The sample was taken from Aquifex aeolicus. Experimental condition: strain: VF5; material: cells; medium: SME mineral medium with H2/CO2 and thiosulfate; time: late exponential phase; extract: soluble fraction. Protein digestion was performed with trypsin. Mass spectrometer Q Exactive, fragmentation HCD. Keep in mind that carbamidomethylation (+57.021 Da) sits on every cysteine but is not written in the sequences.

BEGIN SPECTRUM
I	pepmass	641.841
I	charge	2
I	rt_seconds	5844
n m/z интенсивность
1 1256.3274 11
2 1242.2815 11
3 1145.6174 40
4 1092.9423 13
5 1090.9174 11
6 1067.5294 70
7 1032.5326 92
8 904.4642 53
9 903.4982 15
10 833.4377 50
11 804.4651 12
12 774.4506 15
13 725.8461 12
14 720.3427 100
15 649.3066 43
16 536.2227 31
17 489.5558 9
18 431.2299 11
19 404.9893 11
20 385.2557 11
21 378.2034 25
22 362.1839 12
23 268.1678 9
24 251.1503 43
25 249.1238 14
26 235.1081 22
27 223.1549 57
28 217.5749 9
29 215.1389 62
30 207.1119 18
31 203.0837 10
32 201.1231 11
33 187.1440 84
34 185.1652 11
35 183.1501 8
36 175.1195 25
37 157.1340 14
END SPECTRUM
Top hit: HLEEFLEPIR (high, 95%)
Share of listed intensity explained: 29% | Bonds covered: 6 of 9 | From protein: Tryptophan--tRNA ligase (trpS, O67115) | Location: 344-353 | Organism: Aquifex aeolicus | Observed mass: 1281.667 Da
Annotated peaks:
175.1195,y1
223.1549,a2
251.1503,b2
362.1839,b3-H2O
385.2557,y3
774.4506,y6
903.4982,y7
1032.5326,y8
1145.6174,y9
Probably mixed in: TLYALALCNSR [z=2] - b2 215.1389, b3 378.2034, y4 536.2227, y5 649.3066, y6 720.3427, y8 904.4642, y9 1067.5294